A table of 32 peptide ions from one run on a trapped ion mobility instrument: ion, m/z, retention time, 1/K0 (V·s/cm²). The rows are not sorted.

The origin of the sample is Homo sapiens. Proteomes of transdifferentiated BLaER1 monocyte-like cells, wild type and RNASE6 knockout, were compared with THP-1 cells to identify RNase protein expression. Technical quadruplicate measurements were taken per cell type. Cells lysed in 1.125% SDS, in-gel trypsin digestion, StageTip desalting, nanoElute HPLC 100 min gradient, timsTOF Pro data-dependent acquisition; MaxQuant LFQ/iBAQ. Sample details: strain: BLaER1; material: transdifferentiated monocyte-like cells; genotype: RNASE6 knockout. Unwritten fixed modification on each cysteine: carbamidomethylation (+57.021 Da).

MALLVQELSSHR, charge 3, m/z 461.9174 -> 1/K0 0.789, RT 57.7 min
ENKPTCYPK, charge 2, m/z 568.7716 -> 1/K0 0.869, RT 6.2 min
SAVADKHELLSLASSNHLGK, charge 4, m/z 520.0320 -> 1/K0 0.846, RT 42.8 min
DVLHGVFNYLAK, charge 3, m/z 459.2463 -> 1/K0 0.759, RT 77.6 min
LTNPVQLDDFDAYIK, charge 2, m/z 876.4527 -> 1/K0 1.102, RT 80.6 min
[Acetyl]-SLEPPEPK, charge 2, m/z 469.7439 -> 1/K0 0.808, RT 5.9 min
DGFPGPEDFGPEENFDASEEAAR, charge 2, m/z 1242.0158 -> 1/K0 1.249, RT 75.6 min
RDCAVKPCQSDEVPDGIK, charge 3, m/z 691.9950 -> 1/K0 0.902, RT 21.8 min
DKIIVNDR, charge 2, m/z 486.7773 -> 1/K0 0.832, RT 9.0 min
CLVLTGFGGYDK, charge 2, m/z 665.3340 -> 1/K0 0.975, RT 65.4 min
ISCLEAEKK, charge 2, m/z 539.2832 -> 1/K0 0.871, RT 7.5 min
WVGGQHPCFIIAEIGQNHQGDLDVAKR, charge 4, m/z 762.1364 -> 1/K0 0.965, RT 67.0 min
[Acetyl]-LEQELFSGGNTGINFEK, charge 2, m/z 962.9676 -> 1/K0 1.119, RT 79.3 min
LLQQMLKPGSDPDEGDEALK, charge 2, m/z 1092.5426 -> 1/K0 1.271, RT 53.4 min
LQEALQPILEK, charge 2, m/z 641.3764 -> 1/K0 0.932, RT 52.7 min
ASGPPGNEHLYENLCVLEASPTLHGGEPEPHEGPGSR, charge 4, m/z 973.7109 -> 1/K0 1.012, RT 64.3 min
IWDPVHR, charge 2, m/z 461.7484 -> 1/K0 0.804, RT 27.5 min
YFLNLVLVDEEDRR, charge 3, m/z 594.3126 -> 1/K0 0.879, RT 76.6 min
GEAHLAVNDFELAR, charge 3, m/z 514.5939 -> 1/K0 0.803, RT 52.2 min
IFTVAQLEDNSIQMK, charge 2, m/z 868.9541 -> 1/K0 1.111, RT 74.1 min
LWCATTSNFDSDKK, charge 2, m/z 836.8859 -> 1/K0 1.071, RT 32.6 min
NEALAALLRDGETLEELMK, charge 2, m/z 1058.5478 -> 1/K0 1.316, RT 88.3 min
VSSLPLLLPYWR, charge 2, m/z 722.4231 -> 1/K0 0.975, RT 88.4 min
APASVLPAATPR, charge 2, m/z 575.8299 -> 1/K0 0.898, RT 32.6 min
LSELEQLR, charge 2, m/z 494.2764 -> 1/K0 0.838, RT 34.7 min
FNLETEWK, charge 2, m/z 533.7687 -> 1/K0 0.879, RT 56.3 min
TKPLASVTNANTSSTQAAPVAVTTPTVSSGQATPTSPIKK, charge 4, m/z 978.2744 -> 1/K0 1.177, RT 51.6 min
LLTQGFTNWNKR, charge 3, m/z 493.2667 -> 1/K0 0.787, RT 46.6 min
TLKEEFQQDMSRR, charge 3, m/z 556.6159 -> 1/K0 0.850, RT 33.2 min
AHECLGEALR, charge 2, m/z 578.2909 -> 1/K0 0.900, RT 15.0 min
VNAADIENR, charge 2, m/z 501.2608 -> 1/K0 0.828, RT 14.7 min
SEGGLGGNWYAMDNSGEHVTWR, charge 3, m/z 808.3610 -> 1/K0 1.009, RT 66.8 min